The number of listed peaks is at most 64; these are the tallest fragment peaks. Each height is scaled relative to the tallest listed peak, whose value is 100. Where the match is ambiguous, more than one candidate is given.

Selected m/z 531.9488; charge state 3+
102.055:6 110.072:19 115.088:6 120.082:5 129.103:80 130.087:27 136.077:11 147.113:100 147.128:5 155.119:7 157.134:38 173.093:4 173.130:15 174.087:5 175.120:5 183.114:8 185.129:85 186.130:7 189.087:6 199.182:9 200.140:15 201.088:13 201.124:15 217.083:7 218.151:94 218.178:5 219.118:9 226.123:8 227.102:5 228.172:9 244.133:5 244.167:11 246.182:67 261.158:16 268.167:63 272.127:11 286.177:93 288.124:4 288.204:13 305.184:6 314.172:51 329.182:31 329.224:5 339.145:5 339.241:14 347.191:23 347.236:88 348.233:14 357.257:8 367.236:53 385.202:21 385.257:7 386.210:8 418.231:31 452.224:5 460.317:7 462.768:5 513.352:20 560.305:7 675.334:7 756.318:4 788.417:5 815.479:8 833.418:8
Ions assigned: y1 at 147.113 | y2 at 261.158 | y5 at 560.305 | y6 at 675.334 | y7 at 788.417 | b3 at 339.145 | b4 at 452.224 | y1-H2O at 129.103 | y1-NH3 at 130.087 | y2-NH3 at 244.133 | a2 at 174.087 | immonium E at 102.055 | immonium H at 110.072
ID: NSHIKPELDALN(+0.98)NK [moderate, 80%]; or NSHIKPELDALNN(+0.98)K [very weak, 5%]
Too few site-determining ions to place the modification firmly.
Protein match: Mitochondrial inner membrane protein OXA1 (OXA1, P39952)
Protein positions: 157-170

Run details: Organism of origin: Saccharomyces cerevisiae. The sample: material: mitochondria; genotype: wild type; method: Orbitrap Exploris 480, DDA positive mode. The enzyme used for digestion was trypsin. Fragmentation method: HCD.